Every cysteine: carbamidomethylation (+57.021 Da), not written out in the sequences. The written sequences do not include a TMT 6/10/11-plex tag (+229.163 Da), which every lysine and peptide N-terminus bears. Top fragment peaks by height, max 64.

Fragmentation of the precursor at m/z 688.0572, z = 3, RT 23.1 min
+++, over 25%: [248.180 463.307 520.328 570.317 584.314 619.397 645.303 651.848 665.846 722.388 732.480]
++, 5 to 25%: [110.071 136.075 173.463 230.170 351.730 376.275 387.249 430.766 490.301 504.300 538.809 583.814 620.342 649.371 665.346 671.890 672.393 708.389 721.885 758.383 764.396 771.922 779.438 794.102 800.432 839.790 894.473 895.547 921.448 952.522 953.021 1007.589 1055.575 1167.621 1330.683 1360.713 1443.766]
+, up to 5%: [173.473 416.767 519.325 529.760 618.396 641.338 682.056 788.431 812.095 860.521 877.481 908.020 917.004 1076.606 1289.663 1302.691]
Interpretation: KDASFCYLVGSK (prob. 99%)
Elemental formula: C85[13C]12H155N18[15N]3O25S; Calculated mass: 2061.1537 Da; Bond coverage: 10 of 11; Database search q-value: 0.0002; Organism: Chaetomium thermophilum; Neutral mass: 2061.150 Da
Peak identities: [(520.33, "y3"), (665.85, "b7^2"), (584.31, "b6^2"), (619.40, "y4"), (722.39, "b8^2"), (732.48, "y5"), (463.31, "y2"), (230.17, "cleaved tag"), (351.73, "b2^2"), (376.28, "y1"), (771.92, "b9^2"), (895.55, "y6"), (136.08, "imm Y"), (504.30, "b5^2"), (1055.58, "y7"), (430.77, "b4^2"), (1330.68, "b7"), (387.25, "b3^2"), (1167.62, "b6"), (1443.77, "b8"), (1007.59, "b5"), (800.43, "b10^2"), (1360.71, "y10"), (860.52, "b4"), (1289.66, "y9"), (682.06, "precursor-18^3"), (1302.69, "a7")]

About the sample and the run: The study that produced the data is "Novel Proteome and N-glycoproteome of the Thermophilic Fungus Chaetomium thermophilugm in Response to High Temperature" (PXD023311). Biological source: Thermochaetoides thermophila. Sample details: strain: CGMCC 3.17990; material: mycelium; medium: CCM medium; time: 3 days growth; temperature: 30, 50 and 55 °C mixed in one TMT set; fraction: 3. Digestion of the proteins employed trypsin. The instrument was Q Exactive Plus, and the fragmentation method was HCD.